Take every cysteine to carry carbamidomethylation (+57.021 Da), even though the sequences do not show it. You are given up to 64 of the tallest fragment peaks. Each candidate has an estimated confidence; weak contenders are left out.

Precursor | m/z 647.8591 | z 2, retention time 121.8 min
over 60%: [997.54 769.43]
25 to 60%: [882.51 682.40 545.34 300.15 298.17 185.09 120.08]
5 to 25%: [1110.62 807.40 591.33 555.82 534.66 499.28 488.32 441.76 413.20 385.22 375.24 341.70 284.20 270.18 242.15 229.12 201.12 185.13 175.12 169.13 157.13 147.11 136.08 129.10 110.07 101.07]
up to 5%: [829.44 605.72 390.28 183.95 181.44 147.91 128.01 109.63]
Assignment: (ac)-AAIDLSHGLLSR (prob. 99%)
Modified residues: acetylation on the N-terminus; Elemental formula: C56H95N17O18; Monoisotopic mass: 1293.7041 Da; Precursor error: -0.3 ppm; Matched intensity: 84%; Bonds covered: 10 of 11; Species: Mus musculus; Order taken from the database: L10-S11
Assignments:
175.12  y1
375.24  y3
488.32  y4
545.34  y5
682.40  y6
341.70  y6++
769.43  y7
385.22  y7++
882.51  y8
441.76  y8++
997.54  y9
499.28  y9++
1110.62  y10
555.82  y10++
591.33  y11++
185.09  b2
298.17  b3
413.20  b4
807.40  b8
270.18  a3
157.13  int AI-CO
185.13  int AI
201.12  int LS
229.12  int ID
284.20  int GLL
300.15  int AID
110.07  imm(H)

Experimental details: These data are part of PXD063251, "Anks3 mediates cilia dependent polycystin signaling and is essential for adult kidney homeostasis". The sample analysed here came from Mus musculus. Experimental condition: strain: Pkd1 flox/flox; Pax8rtTA; TetOCre; material: primary kidney cell culture; extract: anti-Anks3 immunoprecipitate, 75 kDa gel band. Proteins were subjected to digestion with trypsin. MS used: Q Exactive Plus.